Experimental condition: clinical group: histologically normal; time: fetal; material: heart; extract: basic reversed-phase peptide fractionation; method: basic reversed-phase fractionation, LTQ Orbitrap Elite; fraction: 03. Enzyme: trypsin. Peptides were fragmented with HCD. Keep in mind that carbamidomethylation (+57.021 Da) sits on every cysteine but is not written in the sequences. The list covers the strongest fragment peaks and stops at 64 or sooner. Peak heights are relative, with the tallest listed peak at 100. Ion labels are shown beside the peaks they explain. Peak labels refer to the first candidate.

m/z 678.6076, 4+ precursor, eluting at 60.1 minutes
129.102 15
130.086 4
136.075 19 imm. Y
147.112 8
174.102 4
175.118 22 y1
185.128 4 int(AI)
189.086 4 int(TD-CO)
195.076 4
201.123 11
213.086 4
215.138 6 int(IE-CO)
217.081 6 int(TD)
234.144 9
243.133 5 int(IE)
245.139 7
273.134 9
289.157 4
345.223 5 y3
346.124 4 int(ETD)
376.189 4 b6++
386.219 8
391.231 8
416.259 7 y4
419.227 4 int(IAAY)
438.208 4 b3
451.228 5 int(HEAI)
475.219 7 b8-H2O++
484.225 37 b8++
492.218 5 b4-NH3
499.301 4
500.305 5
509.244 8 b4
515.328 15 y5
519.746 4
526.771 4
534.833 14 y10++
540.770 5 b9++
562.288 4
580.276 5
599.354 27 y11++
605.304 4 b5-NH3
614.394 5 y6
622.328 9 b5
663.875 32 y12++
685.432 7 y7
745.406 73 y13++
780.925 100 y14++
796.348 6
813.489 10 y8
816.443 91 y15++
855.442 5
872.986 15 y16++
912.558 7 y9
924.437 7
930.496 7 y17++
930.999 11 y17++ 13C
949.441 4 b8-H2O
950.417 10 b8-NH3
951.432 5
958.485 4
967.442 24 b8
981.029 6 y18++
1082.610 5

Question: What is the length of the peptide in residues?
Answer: 24 residues.

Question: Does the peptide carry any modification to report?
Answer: Yes, it carries carbamylation on the N-terminus.

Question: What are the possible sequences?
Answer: (carb)-KHEAIETDIAAYEERVQAVVAVAR
ID confidence: 99%

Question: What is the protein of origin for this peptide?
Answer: Spectrin beta chain, non-erythrocytic 1 (SPTBN1, Q01082), residues 463 to 486.